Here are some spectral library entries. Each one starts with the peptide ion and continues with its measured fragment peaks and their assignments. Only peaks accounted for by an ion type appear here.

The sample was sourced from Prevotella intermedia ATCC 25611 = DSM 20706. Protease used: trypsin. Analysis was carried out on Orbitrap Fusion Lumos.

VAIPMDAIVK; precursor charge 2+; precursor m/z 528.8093
pk 86.096 66.0 (L/I immonium)
pk 129.102 3.1 (y1-H2O+)
pk 130.086 1.4 (y1-NH3+)
pk 143.118 14.9 (a2+)
pk 147.113 6.0 (y1+)
pk 153.102 1.1 (b2-H2O+)
pk 157.133 1.8 (int. AI-CO)
pk 171.113 45.6 (b2+)
pk 183.149 1.4 (int. IP-CO)
pk 185.129 1.4 (int. AI)
pk 201.106 3.3 (int. PM-CO)
pk 211.144 1.2 (int. IP)
pk 229.101 3.0 (int. PM)
pk 246.182 3.6 (y2+)
pk 284.197 5.3 (b3+)
pk 300.156 1.2 (int. DAI)
pk 318.112 1.1 (int. MDA)
pk 344.128 9.0 (int. PMD)
pk 359.266 2.3 (y3+)
pk 387.215 45.3 (y7++)
pk 399.223 1.8 (int. DAIV)
pk 415.165 27.8 (int. PMDA)
pk 430.302 5.3 (y4+)
pk 443.757 4.8 (y8++)
pk 545.330 6.4 (y5+)
pk 599.322 2.9 (a6+)
pk 609.308 1.3 (b6-H2O+)
pk 627.317 9.9 (b6+)
pk 676.370 8.3 (y6+)
pk 773.422 100.0 (y7+)
pk 886.505 8.3 (y8+)
pk 957.542 5.3 (y9+)
Reliability: near certain, 99%

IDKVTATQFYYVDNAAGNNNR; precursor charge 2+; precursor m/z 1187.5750
pk 120.081 7.3 (F immonium)
pk 175.119 16.7 (y1+)
pk 186.087 7.7 (int. NA)
pk 244.129 23.6 (int. DK)
pk 272.136 8.6 (y2-NH3+)
pk 289.162 38.4 (y2+)
pk 339.203 7.7 (b3-H2O+)
pk 343.198 8.5 (int. DKV)
pk 357.214 24.9 (b3+)
pk 386.179 7.4 (y3-NH3+)
pk 403.206 8.1 (y3+)
pk 428.288 6.5 (a4+)
pk 438.272 27.6 (b4-H2O+)
pk 456.282 47.0 (b4+)
pk 557.330 15.3 (b5+)
pk 574.270 23.6 (y5+)
pk 610.359 7.7 (b6-H2O+)
pk 628.368 13.3 (b6+)
pk 645.308 29.5 (y6+)
pk 711.404 6.7 (b7-H2O+)
pk 716.343 14.3 (y7+)
pk 729.420 6.7 (b7+)
pk 813.360 8.1 (y8-NH3+)
pk 830.387 100.0 (y8+)
pk 839.462 8.0 (b8-H2O+)
pk 928.382 7.6 (y9-NH3+)
pk 945.413 43.3 (y9+)
pk 1044.482 27.9 (y10+)
pk 1207.544 53.2 (y11+)
pk 1353.575 6.8 (y12-NH3+)
pk 1370.609 52.8 (y12+)
pk 1517.676 45.2 (y13+)
pk 1518.681 56.2 (y13+ isotope)
pk 1628.719 14.2 (y14-NH3+)
pk 1629.710 18.2 (y14-NH3+ isotope)
pk 1645.730 23.0 (y14+)
pk 1646.741 30.2 (y14+ isotope)
pk 1746.783 34.2 (y15+)
pk 1747.785 43.3 (y15+ isotope)
pk 1800.803 6.2 (y16-NH3+)
pk 1817.822 25.4 (y16+)
pk 1901.853 8.1 (y17-NH3+)
pk 1918.865 22.6 (y17+)
pk 1919.870 39.0 (y17+ isotope)
Reliability: near certain, 99%

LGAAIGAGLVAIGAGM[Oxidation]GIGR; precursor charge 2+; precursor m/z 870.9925
pk 171.113 17.9 (b2+)
pk 200.103 19.3 (int. GAA)
pk 232.141 13.2 (y2+)
pk 242.150 65.4 (b3+)
pk 285.192 53.9 (a4+)
pk 299.172 14.1 (int. IGAG)
pk 313.187 97.7 (b4+)
pk 398.277 31.7 (a5+)
pk 402.246 10.2 (y4+)
pk 426.272 12.0 (b5+)
pk 455.298 12.8 (a6+)
pk 483.293 15.4 (b6+)
pk 542.305 7.6 (y6-CH4SO+)
pk 554.330 9.1 (b7+)
pk 583.358 10.8 (a8+)
pk 593.341 14.9 (b8-H2O+)
pk 606.304 11.9 (y6+)
pk 611.352 19.9 (b8+)
pk 613.343 7.8 (y7-CH4SO+)
pk 670.364 47.2 (y8-CH4SO+)
pk 677.340 9.5 (y7+)
pk 724.435 11.4 (b9+)
pk 734.362 59.4 (y8+)
pk 783.448 27.7 (y9-CH4SO+)
pk 847.446 29.8 (y9+)
pk 854.485 62.4 (y10-CH4SO+)
pk 918.483 63.8 (y10+)
pk 953.553 52.2 (y11-CH4SO+)
pk 1017.551 45.3 (y11+)
pk 1066.638 15.5 (y12-CH4SO+)
pk 1123.658 59.4 (y13-CH4SO+)
pk 1130.635 14.1 (y12+)
pk 1187.656 41.5 (y13+)
pk 1188.659 42.2 (y13+ isotope)
pk 1194.694 22.1 (y14-CH4SO+)
pk 1251.716 100.0 (y15-CH4SO+)
pk 1258.693 15.9 (y14+)
pk 1259.696 15.9 (y14+ isotope)
pk 1315.715 71.8 (y15+)
pk 1316.718 74.4 (y15+ isotope)
pk 1364.800 15.3 (y16-CH4SO+)
pk 1428.800 8.9 (y16+)
pk 1429.802 10.9 (y16+ isotope)
Reliability: near certain, 99%

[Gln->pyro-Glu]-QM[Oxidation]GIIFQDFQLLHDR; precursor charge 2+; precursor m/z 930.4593
pk 175.119 35.0 (y1+)
pk 259.075 17.9 (b2+)
pk 261.159 4.7 (int. IF)
pk 276.134 5.6 (int. FQ)
pk 316.096 37.1 (b3+)
pk 365.182 9.2 (b4-CH4SO+)
pk 391.162 6.9 (int. FQD)
pk 401.186 100.0 (a4+)
pk 427.205 25.7 (y3+)
pk 429.180 55.7 (b4+)
pk 478.265 6.3 (b5-CH4SO+)
pk 504.246 7.8 (int. IFQD)
pk 514.271 5.0 (a5+)
pk 540.289 16.7 (y4+)
pk 542.265 16.8 (b5+)
pk 653.374 14.2 (y5+)
pk 659.828 6.6 (y10++)
pk 781.432 14.3 (y6+)
pk 928.501 39.7 (y7+)
pk 1043.527 39.8 (y8+)
pk 1154.568 16.5 (y9-NH3+)
pk 1171.586 50.6 (y9+)
pk 1301.635 8.2 (y10-NH3+)
pk 1318.653 73.6 (y10+)
pk 1431.738 31.0 (y11+)
Reliability: near certain, 99%